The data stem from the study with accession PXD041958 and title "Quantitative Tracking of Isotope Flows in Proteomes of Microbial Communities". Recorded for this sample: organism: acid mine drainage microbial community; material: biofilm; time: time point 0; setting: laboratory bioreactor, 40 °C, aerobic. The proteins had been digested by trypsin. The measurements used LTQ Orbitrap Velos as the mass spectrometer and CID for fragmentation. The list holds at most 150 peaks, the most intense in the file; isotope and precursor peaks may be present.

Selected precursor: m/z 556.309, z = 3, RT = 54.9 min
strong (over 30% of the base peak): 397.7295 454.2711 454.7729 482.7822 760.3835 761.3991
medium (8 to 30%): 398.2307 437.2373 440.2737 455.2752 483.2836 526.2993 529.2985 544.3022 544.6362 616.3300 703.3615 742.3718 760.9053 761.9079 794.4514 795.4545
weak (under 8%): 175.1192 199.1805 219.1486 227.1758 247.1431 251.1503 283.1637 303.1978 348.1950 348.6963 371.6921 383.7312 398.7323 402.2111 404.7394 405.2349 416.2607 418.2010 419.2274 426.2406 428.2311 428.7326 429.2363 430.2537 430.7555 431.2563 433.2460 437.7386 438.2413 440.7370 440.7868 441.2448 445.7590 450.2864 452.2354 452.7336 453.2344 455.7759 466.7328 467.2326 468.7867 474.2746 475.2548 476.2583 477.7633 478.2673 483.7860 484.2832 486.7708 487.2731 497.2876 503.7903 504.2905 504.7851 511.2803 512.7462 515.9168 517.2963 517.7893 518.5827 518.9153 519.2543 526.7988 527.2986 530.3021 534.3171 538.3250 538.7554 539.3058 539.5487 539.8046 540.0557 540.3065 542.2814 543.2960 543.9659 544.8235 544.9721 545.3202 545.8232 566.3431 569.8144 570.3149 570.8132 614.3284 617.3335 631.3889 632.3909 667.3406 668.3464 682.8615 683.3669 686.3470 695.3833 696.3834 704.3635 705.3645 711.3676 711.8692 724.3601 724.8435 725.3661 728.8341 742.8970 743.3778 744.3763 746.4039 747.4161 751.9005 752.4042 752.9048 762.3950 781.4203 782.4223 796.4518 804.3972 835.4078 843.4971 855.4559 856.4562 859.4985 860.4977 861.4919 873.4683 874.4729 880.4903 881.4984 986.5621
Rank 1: NRVPVEVIGSSPEGVK (prob. 99%)
PTMs: none
Calculated monoisotopic mass: 1665.9050 Da
Cleavages seen: 10 of 15
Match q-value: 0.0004
Measured neutral mass: 1665.905 Da
Residues the ladder does not order: N1-V5, P12-E13
Labelled peaks:
- 348.1950: b6(2+)
- 348.6963: b6(2+) 13C
- 371.6921: y8-H2O(2+)
- 397.7295: b7(2+)
- 398.2307: b7(2+) 13C
- 398.7323: b7(2+) 13C2
- 428.2311: y9-H2O(2+)
- 428.7326: y9-H2O(2+) 13C
- 429.2363: y9-H2O(2+) 13C2
- 437.2373: y9(2+)
- 437.7386: y9(2+) 13C
- 438.2413: y9(2+) 13C2
- 445.7590: b8-NH3(2+)
- 454.2711: b8(2+)
- 454.7729: b8(2+) 13C
- 455.2752: b8(2+) 13C2
- 455.7759: b8(2+) 13C3
- 477.7633: y10-H2O(2+)
- 478.2673: y10-H2O(2+) 13C
- 482.7822: b9(2+)
- 483.2836: b9(2+) 13C
- 483.7860: b9(2+) 13C2
- 484.2832: b9(2+) 13C3
- 486.7708: y10(2+)
- 487.2731: y10(2+) 13C
- 517.2963: b10-H2O(2+)
- 517.7893: b10-NH3(2+)
- 526.2993: b10(2+)
- 526.7988: b10(2+) 13C
- 527.2986: b10(2+) 13C2
- 529.2985: y5
- 530.3021: y5 13C
- 538.3250: int(PVEVI)
- 566.3431: b5
- 569.8144: b11(2+)
- 570.3149: b11(2+) 13C
- 570.8132: b11(2+) 13C2
- 616.3300: y6
- 617.3335: y6 13C
- 682.8615: b13(2+)
- 683.3669: b13(2+) 13C
- 695.3833: b6
- 696.3834: b6 13C
- 703.3615: y7
- 704.3635: y7 13C
- 705.3645: y7 13C2
- 711.3676: b14(2+)
- 711.8692: b14(2+) 13C
- 742.3718: y8-H2O
- 743.3778: y8-H2O 13C
- 744.3763: y8-H2O 13C2
- 751.9005: b15-H2O(2+)
- 752.4042: b15-H2O(2+) 13C
- 752.9048: b15-H2O(2+) 13C2
- 760.3835: y8
- 760.9053: b15(2+)
- 794.4514: b7
- 795.4545: b7 13C
- 796.4518: b7 13C2
- 855.4559: y9-H2O
- 856.4562: y9-H2O 13C
- 873.4683: y9
- 874.4729: y9 13C